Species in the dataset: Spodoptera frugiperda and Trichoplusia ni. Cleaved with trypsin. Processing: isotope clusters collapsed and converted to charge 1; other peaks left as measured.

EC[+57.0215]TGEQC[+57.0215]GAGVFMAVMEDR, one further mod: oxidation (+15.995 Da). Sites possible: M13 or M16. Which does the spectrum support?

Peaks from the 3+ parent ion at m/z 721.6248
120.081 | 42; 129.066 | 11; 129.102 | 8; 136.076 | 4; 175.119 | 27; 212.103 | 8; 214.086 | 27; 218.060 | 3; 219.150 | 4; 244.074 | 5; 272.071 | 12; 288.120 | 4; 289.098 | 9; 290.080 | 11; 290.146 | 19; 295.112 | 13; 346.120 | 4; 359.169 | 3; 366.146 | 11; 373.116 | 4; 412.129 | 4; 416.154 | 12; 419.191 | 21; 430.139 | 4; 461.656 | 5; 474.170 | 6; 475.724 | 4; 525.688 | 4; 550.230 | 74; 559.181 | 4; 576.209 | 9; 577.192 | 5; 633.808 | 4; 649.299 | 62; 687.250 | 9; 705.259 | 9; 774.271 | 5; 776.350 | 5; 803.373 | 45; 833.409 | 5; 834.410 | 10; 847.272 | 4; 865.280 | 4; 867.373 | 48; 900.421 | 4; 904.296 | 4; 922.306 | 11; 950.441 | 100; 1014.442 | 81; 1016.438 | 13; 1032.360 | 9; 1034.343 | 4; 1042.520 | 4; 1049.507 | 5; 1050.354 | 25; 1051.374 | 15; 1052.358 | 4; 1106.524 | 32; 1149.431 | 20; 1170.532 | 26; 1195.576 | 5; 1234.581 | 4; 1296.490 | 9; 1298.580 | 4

Result: site M13, EC[+57.0215]TGEQC[+57.0215]GAGVFM[+15.9949]AVMEDR. Agreement with y4+ at 550.230 and y5+ at 649.299 is found for M13 but not for M16.

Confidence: 0.99
Peak annotations:
  120.081 immonium F
  129.066 GA internal
  175.119 y1+
  218.060 C[+57.0215]G internal
  272.071 b2-H2O+
  288.120 TGE internal
  289.098 QC[+57.0215] internal
  290.080 b2+
  290.146 y2+
  295.112 FM[+15.9949] internal
  346.120 QC[+57.0215]G internal
  366.146 FM[+15.9949]A internal
  373.116 b3-H2O+
  419.191 y3+
  430.139 b4-H2O+
  550.230 y4+
  559.181 b5-H2O+
  577.192 b5+
  649.299 y5+
  687.250 b6-H2O+
  705.259 b6+
  803.373 y7-CH4SO+
  847.272 b7-H2O+
  865.280 b7+
  867.373 y7+
  904.296 b8-H2O+
  922.306 b8+
  950.441 y8-CH4SO+
  1014.442 y8+
  1032.360 b10-H2O+
  1049.507 y9-CH4SO+
  1050.354 b10+
  1106.524 y10-CH4SO+
  1149.431 b11+
  1170.532 y10+
  1296.490 b12+
  1298.580 y12+